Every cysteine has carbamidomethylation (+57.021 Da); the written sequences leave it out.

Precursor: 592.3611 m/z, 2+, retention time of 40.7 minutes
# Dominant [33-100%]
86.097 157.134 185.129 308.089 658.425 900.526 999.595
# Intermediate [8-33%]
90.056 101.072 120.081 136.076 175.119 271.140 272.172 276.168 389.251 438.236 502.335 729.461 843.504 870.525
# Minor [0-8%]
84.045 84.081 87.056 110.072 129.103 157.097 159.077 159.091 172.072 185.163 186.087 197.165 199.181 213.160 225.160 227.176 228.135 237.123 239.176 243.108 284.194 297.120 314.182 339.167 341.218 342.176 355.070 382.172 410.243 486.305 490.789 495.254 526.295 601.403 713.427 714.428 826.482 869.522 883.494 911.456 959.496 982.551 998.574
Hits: {"ALVGNAGVLLTR": "almost certain"}
Modified residues: none
Monoisotopic mass: 1182.7085 Da
Error: -0.7 ppm
Bond coverage: 10 of 11
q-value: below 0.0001
Protein: Diaminopimelate decarboxylase (lysA, Q1CZV7)
Observed mass: 1182.708 Da
Order not fixed by the main ion series: A1-L2
What each peak is: 175.119: y1 +R, 276.168: y2 +T, 389.251: y3 +L, 502.335: y4 +L, 601.403: y5 +V, 658.425: y6 +G, 729.461: y7 +A, 843.504: y8 +N, 900.526: y9 +G, 999.595: y10 +V, 185.129: b2 +AL, 284.194: b3 +V, 341.218: b4 +G, 526.295: b6 +NA, 826.482: y8-17, 883.494: y9-17, 438.236: b5-17, 157.134: a2, 129.103: internal-VG-28, 157.097: internal-VG, 172.072: internal-GN, 185.163: internal-LV-28, 186.087: internal-NA, 199.181: internal-LL-28, 213.160: internal-LV, 227.176: internal-LL, 228.135: internal-AGV, 243.108: internal-GNA, 271.140: internal-VGN, 342.176: internal-VGNA, 86.097: imm(L/I), 87.056: imm(N)

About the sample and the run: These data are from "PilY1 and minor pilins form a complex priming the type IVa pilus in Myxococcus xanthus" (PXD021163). The biological source of the sample is Myxococcus xanthus DK 1622. The study asks how PilY1 and four minor pilins contribute to type IVa pilus extension in Myxococcus xanthus. Label-free proteomics was used on whole-cell extracts of cells grown on CTT agar and on pull-downs of tagged PilY1.3 or PilW3 against tagged GFP controls, to find interaction partners within the pilus machine. Sample conditions: strain: DK1622 derivative. Proteins were proteolysed with trypsin. MS/MS acquired on Q Exactive.